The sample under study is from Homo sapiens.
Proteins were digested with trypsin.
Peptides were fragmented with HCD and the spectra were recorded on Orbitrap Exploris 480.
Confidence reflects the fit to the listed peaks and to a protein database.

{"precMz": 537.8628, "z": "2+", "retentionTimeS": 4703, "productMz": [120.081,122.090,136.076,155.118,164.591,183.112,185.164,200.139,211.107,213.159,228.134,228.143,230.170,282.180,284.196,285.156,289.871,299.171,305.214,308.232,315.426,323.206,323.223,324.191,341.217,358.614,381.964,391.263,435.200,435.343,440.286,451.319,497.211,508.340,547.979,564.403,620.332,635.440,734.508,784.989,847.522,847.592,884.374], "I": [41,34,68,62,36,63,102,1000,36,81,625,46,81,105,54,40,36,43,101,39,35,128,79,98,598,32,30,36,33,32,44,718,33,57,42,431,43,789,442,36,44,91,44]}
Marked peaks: 185.16 int LV-CO, 200.14 a2, 211.11 b2-NH3, 213.16 int LV, 228.13 b2, 284.20 int LVA, 305.21 intact tag, 323.21 b3-H2O, 324.19 b3-NH3, 341.22 b3, 440.29 b4, 451.32 y1, 564.40 y2, 635.44 y3, 734.51 y4, 847.59 y5
Call: NLLVALK(+304.21)
Chance of being right: 98%
Modifications: a TMTpro tag on K7 | Molecular formula: C44[13C]7H92N10[15N]2O12 | Calculated monoisotopic mass: 1073.7133 Da | Error: -2.1 ppm | Cleavages seen: 5 of 6 | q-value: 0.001 | Protein match: Apolipoprotein B-100 (APOB, P04114) | Residues: 4413-4419 | Species: Homo sapiens | Residues the ladder does not order: N1-L2